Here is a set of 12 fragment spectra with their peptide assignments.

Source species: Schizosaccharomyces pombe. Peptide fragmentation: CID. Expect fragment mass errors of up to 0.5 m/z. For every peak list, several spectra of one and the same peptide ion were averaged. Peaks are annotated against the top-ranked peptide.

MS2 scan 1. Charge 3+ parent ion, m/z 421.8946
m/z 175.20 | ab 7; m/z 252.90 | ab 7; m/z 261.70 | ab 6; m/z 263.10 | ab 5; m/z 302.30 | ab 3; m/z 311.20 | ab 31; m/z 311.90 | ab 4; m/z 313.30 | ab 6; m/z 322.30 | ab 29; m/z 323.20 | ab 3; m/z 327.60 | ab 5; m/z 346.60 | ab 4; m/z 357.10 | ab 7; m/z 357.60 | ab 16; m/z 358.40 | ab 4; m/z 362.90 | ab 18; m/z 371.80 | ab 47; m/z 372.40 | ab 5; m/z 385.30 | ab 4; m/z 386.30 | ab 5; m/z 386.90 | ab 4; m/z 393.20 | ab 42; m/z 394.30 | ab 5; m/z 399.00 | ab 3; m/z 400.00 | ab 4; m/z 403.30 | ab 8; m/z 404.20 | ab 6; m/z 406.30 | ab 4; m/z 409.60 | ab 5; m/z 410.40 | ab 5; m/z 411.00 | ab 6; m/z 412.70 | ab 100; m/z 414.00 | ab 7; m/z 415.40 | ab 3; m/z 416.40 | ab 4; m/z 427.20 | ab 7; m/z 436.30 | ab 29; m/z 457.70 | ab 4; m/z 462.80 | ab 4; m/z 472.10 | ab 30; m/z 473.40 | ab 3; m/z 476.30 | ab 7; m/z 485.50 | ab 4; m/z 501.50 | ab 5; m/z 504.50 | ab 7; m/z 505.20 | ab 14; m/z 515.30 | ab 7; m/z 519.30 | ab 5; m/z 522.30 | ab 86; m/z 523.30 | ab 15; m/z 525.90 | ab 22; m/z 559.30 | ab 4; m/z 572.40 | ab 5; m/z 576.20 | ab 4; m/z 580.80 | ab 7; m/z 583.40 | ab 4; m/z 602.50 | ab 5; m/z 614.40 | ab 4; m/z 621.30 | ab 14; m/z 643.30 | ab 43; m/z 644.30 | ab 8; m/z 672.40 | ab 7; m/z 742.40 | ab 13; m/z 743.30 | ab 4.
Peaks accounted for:
175.20,y1 +R
393.20,y3 +AF
522.30,y4 +E
621.30,y5 +V
311.20,y5++
643.30,b7
742.40,b8 +V
371.80,b8++
436.30,b9++ +E
472.10,b10++ +A
505.20,y4-NH3
362.90,b8-H2O++
322.30,b7++ or y2
394.30,y3 isotope
523.30,y4 isotope
644.30,b7 isotope
743.30,b8 isotope
Candidate: VKADASAVEAFR
Certainty: 99%
Not ruled out: none

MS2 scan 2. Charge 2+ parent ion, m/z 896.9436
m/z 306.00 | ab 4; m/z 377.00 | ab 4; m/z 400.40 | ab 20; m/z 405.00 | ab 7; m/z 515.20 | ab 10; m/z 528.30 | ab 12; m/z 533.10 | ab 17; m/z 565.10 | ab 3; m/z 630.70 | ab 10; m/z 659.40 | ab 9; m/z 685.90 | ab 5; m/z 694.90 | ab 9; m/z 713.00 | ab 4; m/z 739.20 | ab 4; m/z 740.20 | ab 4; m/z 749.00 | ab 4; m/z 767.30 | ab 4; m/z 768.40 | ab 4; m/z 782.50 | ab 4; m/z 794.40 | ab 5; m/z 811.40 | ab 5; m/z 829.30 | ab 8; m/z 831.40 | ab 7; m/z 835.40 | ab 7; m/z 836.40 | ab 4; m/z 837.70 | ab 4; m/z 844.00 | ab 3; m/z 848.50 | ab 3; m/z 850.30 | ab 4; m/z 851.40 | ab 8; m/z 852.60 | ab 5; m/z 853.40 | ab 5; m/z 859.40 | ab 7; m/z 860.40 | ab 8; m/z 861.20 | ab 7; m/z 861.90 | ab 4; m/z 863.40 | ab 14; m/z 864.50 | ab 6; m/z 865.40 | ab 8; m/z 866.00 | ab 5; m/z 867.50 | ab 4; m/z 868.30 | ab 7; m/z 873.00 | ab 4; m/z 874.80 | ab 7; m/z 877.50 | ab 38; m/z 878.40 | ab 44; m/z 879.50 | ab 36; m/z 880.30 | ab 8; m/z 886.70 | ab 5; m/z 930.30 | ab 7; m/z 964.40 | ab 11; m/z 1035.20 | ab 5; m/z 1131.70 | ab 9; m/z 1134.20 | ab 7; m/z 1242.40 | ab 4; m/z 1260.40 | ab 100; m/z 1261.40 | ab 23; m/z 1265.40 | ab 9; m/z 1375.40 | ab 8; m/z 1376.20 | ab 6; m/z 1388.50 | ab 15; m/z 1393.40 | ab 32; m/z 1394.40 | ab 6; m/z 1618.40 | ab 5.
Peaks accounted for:
400.40,y3 +PQR
528.30,y4 +Q
659.40,y5 +M
863.40,y7 +GF
964.40,y8 +T
1260.40,y11 +PQA
630.70,y11++
1388.50,y12 +Q
694.90,y12++
306.00,b3 +TGF
405.00,b4 +V
533.10,b5 +Q
829.30,b8 +PQA
930.30,b9 +T
1265.40,b12 +GFM
1393.40,b13 +Q
1242.40,y11-H2O
515.20,b5-H2O
740.20,b7-H2O
811.40,b8-H2O
377.00,a4
864.50,y7 isotope
1261.40,y11 isotope
1394.40,b13 isotope
Candidate: TGFVQPQATGFMQPQR
Certainty: 99%
Not ruled out: none

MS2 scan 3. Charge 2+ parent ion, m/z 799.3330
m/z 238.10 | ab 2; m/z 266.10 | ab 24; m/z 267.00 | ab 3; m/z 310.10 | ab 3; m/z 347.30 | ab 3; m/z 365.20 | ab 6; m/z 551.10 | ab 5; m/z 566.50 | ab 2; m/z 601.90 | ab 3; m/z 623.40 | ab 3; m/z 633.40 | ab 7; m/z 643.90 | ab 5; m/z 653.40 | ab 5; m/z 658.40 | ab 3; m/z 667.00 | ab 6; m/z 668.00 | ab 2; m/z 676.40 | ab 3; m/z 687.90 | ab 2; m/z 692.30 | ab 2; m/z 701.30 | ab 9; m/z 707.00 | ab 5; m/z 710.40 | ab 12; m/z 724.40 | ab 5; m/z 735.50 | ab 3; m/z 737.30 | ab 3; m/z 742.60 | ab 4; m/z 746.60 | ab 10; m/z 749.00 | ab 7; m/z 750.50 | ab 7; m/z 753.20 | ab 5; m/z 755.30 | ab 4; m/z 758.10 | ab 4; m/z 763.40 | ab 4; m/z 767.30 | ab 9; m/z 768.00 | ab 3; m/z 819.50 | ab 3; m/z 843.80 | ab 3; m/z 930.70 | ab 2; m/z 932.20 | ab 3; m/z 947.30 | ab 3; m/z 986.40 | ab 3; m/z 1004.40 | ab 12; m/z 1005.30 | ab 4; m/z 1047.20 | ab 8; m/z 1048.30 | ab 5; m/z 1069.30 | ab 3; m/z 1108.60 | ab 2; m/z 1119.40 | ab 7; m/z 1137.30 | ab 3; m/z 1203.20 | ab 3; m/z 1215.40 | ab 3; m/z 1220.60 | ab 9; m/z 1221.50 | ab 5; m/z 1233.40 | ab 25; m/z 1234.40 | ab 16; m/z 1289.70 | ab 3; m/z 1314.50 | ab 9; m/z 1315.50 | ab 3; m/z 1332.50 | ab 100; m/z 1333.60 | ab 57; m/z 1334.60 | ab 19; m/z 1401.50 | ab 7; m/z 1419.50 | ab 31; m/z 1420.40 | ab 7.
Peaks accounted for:
266.10,y2 +SC[+57.0215]
365.20,y3 +V
551.10,y4 +W
753.20,y6 +SD
947.30,y8 +GH
1004.40,y9 +G
1119.40,y10 +D
1220.60,y11 +T
1047.20,b10
1233.40,b11 +W
1332.50,b12 +V
1419.50,b13 +S
710.40,b13++
986.40,y9-H2O
633.40,b6-H2O
1215.40,b11-H2O
1314.50,b12-H2O
1401.50,b13-H2O
701.30,b13-H2O++
623.40,a6
1005.30,y9 isotope
1048.30,b10 isotope
1221.50,y11 isotope
1234.40,b11 isotope
1420.40,b13 isotope
Candidate: YTITDGGHSDWVSC[+57.0215]
Certainty: 99%
Not ruled out: none

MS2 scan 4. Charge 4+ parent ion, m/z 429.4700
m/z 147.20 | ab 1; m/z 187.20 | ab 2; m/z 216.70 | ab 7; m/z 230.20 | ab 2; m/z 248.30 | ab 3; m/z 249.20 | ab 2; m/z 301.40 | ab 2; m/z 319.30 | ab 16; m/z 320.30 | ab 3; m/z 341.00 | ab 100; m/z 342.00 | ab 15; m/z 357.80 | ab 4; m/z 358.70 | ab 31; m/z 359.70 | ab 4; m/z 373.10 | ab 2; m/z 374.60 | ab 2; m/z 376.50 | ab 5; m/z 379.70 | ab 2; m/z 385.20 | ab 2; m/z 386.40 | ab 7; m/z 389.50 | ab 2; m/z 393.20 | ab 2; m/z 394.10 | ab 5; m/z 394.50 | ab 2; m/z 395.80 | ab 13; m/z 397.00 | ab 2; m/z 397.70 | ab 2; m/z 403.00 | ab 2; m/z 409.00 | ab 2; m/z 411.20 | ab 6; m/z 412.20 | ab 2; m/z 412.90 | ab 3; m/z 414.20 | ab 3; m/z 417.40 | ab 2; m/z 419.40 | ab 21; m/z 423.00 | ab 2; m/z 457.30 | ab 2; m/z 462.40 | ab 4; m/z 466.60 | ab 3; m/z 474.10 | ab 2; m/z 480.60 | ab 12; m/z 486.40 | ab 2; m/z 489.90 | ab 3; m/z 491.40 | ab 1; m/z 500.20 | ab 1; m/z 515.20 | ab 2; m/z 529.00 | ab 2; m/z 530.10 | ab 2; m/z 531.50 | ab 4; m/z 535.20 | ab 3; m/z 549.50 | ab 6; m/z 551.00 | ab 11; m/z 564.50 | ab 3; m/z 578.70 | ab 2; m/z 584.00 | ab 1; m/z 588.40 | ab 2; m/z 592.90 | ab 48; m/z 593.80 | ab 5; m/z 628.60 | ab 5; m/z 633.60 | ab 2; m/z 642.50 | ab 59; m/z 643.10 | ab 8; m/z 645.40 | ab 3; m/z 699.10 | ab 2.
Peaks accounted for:
248.30,y2 +TK
319.30,y3 +A
531.50,y5 +VI
645.40,y7 +GG
480.60,y14+++
462.40,b8++
564.50,b10++ +M[+15.9949]G
592.90,b11++ +G
395.80,b11+++
642.50,b12++ +V
Candidate: YLSGHHDLM[+15.9949]GGVIATK
Certainty: 99%
Not ruled out: none

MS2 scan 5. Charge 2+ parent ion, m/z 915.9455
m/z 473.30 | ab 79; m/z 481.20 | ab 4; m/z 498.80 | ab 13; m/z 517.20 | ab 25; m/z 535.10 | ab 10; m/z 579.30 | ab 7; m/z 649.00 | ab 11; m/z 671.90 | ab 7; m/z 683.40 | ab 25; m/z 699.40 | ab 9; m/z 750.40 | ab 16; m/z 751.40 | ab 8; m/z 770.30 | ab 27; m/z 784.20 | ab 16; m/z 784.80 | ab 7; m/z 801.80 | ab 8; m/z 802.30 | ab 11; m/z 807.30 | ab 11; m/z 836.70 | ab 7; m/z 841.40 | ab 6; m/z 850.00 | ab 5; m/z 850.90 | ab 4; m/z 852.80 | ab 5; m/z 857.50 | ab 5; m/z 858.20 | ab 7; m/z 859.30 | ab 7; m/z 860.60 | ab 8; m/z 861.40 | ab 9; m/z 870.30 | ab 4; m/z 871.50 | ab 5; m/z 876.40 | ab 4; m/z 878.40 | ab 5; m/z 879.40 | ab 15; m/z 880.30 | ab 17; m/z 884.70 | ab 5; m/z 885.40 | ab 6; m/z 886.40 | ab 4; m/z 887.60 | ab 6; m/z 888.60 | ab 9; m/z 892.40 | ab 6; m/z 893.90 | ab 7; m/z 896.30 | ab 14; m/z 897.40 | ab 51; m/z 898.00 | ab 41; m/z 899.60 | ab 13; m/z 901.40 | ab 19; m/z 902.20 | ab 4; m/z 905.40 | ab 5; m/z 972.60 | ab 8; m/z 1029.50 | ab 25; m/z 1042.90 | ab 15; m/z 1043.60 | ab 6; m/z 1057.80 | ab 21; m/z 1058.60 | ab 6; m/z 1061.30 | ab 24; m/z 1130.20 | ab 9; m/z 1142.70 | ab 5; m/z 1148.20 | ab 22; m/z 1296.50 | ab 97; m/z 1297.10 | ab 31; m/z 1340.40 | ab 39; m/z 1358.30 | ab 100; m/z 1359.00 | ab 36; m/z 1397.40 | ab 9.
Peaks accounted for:
473.30,y5
683.40,y7 +PI
770.30,y8 +S
901.40,y9 +M
972.60,y10 +A
1029.50,y11 +G
1142.70,y12 +L
1296.50,y14 +PG
649.00,y14++
699.40,y15++ +T
535.10,b6
802.30,b9 +PGL
859.30,b10 +G
1061.30,b12 +AM
1358.30,b15 +SPI
517.20,b6-H2O
784.20,b9-H2O
841.40,b10-H2O
1043.60,b12-H2O
Candidate: TGGSMTPGLGAMSPIPGSGR
Certainty: 99%
Not ruled out: none

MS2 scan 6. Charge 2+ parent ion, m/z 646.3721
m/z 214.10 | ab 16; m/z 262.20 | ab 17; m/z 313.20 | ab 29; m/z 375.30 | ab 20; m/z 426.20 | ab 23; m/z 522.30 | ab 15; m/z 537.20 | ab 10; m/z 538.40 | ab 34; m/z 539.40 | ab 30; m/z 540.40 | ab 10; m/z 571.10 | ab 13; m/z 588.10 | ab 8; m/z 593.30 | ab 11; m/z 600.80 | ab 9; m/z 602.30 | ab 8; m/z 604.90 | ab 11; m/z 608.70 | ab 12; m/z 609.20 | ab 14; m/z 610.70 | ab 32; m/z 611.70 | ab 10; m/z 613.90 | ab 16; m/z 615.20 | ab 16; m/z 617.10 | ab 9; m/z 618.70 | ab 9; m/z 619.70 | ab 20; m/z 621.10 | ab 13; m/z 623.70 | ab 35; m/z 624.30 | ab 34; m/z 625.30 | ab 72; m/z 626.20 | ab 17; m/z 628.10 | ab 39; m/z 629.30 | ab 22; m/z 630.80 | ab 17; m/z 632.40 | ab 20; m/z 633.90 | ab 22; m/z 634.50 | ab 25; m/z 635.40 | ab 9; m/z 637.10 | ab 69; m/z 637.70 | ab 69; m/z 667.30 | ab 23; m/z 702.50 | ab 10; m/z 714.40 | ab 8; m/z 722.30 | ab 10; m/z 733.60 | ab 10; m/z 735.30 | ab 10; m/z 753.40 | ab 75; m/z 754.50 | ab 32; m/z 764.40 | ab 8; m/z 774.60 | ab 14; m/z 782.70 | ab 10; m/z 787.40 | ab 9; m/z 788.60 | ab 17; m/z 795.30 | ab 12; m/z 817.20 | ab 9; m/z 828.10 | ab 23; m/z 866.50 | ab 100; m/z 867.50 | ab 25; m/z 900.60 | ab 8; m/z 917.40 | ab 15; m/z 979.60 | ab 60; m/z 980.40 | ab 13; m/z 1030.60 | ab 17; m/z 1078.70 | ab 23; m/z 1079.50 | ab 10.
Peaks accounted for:
262.20,y2 +SR
375.30,y3 +I
538.40,y4 +Y
625.30,y5 +S
753.40,y6 +Q
866.50,y7 +L
979.60,y8 +I
1078.70,y9 +V
214.10,b2 +VN
313.20,b3 +V
426.20,b4 +I
1030.60,b9
900.60,b8-NH3
637.70,parent-H2O++
626.20,y5 isotope
867.50,y7 isotope
980.40,y8 isotope
1079.50,y9 isotope
Candidate: VNVILQSYISR
Certainty: 99%
Not ruled out: none

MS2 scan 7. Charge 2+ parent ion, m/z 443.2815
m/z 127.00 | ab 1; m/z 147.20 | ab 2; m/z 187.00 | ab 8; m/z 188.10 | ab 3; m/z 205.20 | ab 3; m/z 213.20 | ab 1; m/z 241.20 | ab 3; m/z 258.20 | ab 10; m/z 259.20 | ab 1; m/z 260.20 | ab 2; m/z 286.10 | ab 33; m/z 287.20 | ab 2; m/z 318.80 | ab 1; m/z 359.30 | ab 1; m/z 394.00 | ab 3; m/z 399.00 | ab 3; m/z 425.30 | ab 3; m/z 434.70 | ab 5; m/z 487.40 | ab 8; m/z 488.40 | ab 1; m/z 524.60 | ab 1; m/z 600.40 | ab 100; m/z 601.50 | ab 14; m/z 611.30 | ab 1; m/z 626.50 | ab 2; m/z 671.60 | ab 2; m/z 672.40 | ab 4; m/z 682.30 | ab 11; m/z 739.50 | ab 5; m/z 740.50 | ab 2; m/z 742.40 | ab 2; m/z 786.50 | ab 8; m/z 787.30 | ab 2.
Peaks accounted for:
260.20,y2 +IK
359.30,y3 +V
487.40,y4 +Q
600.40,y5 +I
786.50,y6 +W
394.00,y6++
286.10,b2 +VW
626.50,b5 +IQV
739.50,b6 +I
258.20,a2
488.40,y4 isotope
601.50,y5 isotope
740.50,b6 isotope
Candidate: VWIQVIK
Certainty: 99%
Not ruled out: none

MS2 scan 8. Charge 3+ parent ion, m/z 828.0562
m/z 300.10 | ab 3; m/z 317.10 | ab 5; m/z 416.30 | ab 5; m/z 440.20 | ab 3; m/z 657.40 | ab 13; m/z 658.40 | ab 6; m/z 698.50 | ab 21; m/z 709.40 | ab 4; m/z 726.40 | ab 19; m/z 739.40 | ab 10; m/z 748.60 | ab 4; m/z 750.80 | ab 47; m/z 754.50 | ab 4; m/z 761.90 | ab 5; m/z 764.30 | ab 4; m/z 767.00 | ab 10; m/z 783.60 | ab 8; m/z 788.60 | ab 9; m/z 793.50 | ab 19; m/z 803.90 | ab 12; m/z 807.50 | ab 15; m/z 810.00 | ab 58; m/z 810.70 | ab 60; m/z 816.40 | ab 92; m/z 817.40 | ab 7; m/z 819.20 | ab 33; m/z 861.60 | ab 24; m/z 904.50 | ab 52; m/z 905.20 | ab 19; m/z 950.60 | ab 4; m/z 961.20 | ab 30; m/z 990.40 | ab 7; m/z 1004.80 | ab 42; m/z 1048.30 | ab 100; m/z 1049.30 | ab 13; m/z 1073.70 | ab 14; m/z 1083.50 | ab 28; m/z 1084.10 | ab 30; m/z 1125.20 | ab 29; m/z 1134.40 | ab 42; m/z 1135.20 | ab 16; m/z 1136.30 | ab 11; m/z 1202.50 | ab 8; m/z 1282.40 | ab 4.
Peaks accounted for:
1073.70,y11
767.00,y15++
904.50,y18++ +SST
961.20,y19++ +L
1004.80,y20++ +S
1048.30,y21++ +S
1083.50,y22++ +A
1134.40,y23++ +T
317.10,b3 +TNT
950.60,b10
1125.20,y23-H2O++
300.10,b3-NH3
657.40,b7-H2O
Candidate: TNTASSLSSTSEDQVSTHGSISSAK
Certainty: 90%
Not ruled out: none

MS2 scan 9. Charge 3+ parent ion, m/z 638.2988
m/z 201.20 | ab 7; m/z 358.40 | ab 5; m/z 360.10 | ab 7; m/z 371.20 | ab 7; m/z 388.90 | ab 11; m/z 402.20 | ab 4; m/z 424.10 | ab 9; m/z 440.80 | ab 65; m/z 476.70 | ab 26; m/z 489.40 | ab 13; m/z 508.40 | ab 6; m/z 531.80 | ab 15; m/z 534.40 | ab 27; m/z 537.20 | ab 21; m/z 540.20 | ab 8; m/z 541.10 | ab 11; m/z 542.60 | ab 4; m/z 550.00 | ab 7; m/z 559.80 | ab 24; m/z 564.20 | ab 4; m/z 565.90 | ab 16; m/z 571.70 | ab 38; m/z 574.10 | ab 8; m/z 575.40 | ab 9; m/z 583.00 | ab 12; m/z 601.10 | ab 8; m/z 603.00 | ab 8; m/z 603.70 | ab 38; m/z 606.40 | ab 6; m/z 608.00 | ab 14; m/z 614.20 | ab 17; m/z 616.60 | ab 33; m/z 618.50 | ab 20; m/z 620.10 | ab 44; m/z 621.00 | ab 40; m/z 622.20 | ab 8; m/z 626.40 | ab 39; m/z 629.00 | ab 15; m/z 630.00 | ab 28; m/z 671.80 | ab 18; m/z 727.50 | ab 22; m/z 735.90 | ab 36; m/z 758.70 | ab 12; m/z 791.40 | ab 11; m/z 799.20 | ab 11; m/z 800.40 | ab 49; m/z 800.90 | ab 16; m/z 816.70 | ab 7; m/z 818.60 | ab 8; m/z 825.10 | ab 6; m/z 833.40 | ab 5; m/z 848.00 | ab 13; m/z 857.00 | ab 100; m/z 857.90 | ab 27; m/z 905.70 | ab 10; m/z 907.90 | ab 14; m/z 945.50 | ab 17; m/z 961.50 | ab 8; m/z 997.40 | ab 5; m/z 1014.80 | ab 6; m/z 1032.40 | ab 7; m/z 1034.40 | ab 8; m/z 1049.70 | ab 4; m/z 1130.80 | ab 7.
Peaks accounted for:
360.10,y3 +ANR
440.80,y8++
476.70,y9++ +A
541.10,y10++ +E
614.20,y11++ +M[+15.9949]
671.80,y12++ +N
735.90,y13++ +E
800.40,y14++ +E
857.00,y15++ +I
571.70,y15+++
907.90,y16++ +T
201.20,b2 +VT
833.40,b7
565.90,b10++ +EAP
531.80,y10-H2O++
791.40,y14-H2O++
848.00,y15-H2O++
508.40,b9-H2O++
Candidate: VTIEENM[+15.9949]EAPSHQAANR
Certainty: 99%
Not ruled out: none

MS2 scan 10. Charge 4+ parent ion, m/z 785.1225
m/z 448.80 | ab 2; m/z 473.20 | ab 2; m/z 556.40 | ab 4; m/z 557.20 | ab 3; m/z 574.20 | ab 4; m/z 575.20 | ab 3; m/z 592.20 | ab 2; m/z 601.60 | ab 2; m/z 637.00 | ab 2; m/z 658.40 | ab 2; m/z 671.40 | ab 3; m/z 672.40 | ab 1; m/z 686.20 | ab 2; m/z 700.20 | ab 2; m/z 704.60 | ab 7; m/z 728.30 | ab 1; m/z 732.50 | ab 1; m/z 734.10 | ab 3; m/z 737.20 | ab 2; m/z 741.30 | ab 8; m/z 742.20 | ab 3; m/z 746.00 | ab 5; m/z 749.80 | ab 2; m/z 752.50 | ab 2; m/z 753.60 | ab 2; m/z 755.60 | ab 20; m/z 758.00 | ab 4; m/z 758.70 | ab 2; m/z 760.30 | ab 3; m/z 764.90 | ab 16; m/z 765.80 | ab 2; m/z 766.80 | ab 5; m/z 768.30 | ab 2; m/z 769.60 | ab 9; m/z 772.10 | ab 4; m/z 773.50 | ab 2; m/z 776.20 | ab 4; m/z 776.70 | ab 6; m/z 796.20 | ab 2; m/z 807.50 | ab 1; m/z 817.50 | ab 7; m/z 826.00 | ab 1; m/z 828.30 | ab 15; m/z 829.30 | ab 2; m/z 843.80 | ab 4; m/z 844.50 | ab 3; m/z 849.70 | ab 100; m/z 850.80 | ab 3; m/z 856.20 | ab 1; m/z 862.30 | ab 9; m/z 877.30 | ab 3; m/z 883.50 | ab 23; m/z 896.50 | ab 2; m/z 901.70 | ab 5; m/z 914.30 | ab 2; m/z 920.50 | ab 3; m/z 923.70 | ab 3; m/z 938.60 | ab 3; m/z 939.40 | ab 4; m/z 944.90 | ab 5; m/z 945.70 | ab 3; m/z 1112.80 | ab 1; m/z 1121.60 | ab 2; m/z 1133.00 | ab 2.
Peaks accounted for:
896.50,y8
901.70,y16++
755.60,y20+++
849.70,y23+++ +PNA
556.40,y5-H2O
Candidate: TGFGQTPNAPM[+15.9949]M[+15.9949]APNHTGYVHPQPTGLQR
Certainty: 90%
Not ruled out: none

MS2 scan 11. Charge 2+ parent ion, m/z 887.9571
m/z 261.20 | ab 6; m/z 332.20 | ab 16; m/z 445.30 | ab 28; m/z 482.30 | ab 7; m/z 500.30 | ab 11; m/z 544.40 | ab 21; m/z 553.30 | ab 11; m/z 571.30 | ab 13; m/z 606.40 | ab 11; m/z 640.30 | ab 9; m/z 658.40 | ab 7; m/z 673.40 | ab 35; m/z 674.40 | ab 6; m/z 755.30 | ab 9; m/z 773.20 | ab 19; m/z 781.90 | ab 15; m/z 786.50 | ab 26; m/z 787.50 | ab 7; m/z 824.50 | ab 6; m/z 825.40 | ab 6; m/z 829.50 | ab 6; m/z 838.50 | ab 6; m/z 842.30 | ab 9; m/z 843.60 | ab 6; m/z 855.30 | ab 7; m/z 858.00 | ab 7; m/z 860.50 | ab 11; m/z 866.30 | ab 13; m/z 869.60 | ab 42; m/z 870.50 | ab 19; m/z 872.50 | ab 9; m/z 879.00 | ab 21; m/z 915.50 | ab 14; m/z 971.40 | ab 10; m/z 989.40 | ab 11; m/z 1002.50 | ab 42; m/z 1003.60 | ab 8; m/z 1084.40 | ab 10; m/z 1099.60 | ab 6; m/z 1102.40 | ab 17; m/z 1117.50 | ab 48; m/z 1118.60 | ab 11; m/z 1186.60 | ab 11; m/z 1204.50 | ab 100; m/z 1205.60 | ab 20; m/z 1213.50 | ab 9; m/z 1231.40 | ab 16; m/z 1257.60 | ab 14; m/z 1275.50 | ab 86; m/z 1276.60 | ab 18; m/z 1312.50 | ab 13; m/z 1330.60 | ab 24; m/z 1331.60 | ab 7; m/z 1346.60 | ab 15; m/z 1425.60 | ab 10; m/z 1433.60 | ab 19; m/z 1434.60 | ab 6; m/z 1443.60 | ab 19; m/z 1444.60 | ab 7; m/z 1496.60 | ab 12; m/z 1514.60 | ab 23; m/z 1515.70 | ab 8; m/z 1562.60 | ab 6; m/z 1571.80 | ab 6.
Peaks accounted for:
261.20,y3 +GGK
332.20,y4 +A
445.30,y5 +L
544.40,y6 +V
673.40,y7 +E
786.50,y8 +I
915.50,y9 +E
1002.50,y10 +S
1117.50,y11 +D
1204.50,y12 +S
1275.50,y13 +A
1346.60,y14 +A
1433.60,y15 +S
1562.60,y16 +E
781.90,y16++
838.50,y17++ +L
500.30,b5
571.30,b6 +A
658.40,b7 +S
773.20,b8 +D
860.50,b9 +S
989.40,b10 +E
1102.40,b11 +I
1231.40,b12 +E
1330.60,b13 +V
1443.60,b14 +L
1514.60,b15 +A
1571.80,b16 +G
1099.60,y11-H2O
1186.60,y12-H2O
1257.60,y13-H2O
829.50,y17-H2O++
482.30,b5-H2O
553.30,b6-H2O
640.30,b7-H2O
755.30,b8-H2O
842.30,b9-H2O
971.40,b10-H2O
1084.40,b11-H2O
1213.50,b12-H2O
1312.50,b13-H2O
1425.60,b14-H2O
1496.60,b15-H2O
879.00,parent-H2O++
674.40,y7 isotope
787.50,y8 isotope
1003.60,y10 isotope
1118.60,y11 isotope
1205.60,y12 isotope
1276.60,y13 isotope
1331.60,b13 isotope
1434.60,y15 isotope
1444.60,b14 isotope
1515.70,b15 isotope
Candidate: VLESAASDSEIEVLAGGK
Certainty: 99%
Not ruled out: none

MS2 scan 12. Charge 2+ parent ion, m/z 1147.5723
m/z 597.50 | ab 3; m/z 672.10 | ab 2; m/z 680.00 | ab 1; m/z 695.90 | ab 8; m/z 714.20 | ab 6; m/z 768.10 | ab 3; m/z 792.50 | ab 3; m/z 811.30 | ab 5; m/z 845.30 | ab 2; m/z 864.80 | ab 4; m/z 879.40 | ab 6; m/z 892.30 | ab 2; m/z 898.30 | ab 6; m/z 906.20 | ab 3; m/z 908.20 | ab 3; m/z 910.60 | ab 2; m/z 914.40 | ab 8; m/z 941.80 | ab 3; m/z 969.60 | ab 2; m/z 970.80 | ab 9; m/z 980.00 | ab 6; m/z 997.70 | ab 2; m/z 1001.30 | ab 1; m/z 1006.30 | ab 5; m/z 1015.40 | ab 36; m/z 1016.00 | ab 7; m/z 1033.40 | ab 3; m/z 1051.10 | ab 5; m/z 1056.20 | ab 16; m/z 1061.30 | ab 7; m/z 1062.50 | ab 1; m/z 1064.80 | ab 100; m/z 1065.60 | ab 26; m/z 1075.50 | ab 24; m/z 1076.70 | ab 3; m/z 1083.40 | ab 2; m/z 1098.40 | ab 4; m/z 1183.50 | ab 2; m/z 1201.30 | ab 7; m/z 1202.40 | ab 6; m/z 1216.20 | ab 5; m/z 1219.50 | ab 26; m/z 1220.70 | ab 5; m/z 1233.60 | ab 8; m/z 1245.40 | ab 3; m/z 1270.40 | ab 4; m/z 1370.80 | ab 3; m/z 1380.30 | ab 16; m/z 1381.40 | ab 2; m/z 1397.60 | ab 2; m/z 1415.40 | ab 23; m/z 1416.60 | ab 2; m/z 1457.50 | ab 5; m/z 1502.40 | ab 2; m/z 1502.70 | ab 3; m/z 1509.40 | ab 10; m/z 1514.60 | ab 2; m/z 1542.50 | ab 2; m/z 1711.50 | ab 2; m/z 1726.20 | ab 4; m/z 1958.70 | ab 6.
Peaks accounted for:
792.50,y7
879.40,y8 +S
1075.50,y10 +PV
1233.60,y12 +GT
1380.30,y13 +M[+15.9949]
1509.40,y14 +E
914.40,b8
1061.30,b9 +M[+15.9949]
1219.50,b11 +GT
1415.40,b13 +PV
1502.70,b14 +S
1958.70,b18
768.10,b7-NH3
1201.30,b11-H2O
1397.60,b13-H2O
1033.40,a9
1062.50,b9 isotope
1076.70,y10 isotope
1220.70,b11 isotope
1381.40,y13 isotope
1416.60,b13 isotope
Candidate: WTAQNALEM[+15.9949]GTPVSLITEAVF
Certainty: 90%
Not ruled out: none